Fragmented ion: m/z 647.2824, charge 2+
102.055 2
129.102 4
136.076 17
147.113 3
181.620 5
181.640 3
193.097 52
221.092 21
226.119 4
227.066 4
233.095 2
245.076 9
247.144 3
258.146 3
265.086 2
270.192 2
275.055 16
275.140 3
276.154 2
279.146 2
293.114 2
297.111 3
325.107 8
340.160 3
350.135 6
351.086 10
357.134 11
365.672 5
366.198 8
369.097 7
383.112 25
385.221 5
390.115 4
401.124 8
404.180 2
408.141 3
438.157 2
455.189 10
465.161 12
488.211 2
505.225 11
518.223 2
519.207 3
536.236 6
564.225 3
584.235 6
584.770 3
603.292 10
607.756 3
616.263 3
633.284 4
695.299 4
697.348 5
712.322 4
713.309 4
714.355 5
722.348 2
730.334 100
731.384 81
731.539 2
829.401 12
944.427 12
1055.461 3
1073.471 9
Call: GYEDVPQNDEK
Estimated probability: 0.99
Also possible: none
Calculated mass: 1292.5521 Da | Matched intensity: 57% | Bonds covered: 8 of 10 | Measured neutral mass: 1292.550 Da | Specificity: one end was not made by the enzyme | Residues whose order the peaks leave open: G1-Y2, N8-D9
Matched peaks:
* 102.055 = E immonium
* 129.102 = y1-H2O
* 136.076 = Y immonium
* 147.113 = y1
* 193.097 = a2
* 221.092 = b2
* 226.119 = int. PQ
* 227.066 = int. ED-H2O
* 245.076 = int. ED
* 258.146 = y2-H2O
* 276.154 = y2
* 293.114 = int. YE
* 340.160 = int. PQN
* 350.135 = b3
* 365.672 = y6++
* 408.141 = int. YED
* 455.189 = int. PQND
* 465.161 = b4
* 505.225 = y4
* 536.236 = a5
* 564.225 = b5
* 584.235 = int. PQNDE
* 616.263 = y5-NH3
* 633.284 = y5
* 712.322 = y6-H2O
* 713.309 = y6-NH3
* 730.334 = y6
* 829.401 = y7
* 944.427 = y8
* 1055.461 = y9-H2O
* 1073.471 = y9

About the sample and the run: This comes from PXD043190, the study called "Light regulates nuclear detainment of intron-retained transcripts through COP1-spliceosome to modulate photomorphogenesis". This one is from Arabidopsis thaliana. The study asks how light and the E3 ligase COP1 control intron retention and nuclear detainment of intron-retained transcripts through the spliceosome during Arabidopsis seedling photomorphogenesis. For this proteomics part, tagged dominant cop1-6 suppressor proteins (DCS1–DCS6) were immunoprecipitated from overexpression lines, and co-purified proteins were identified to define the DCS interactomes and their links to the spliceosome. Sample details: genotype: DCS2 overexpression (YFP tag); treatment: immunoprecipitation bait DCS2 (YFP tag). Protease for the digest: trypsin. MS instrument: Orbitrap Fusion | fragmentation: HCD.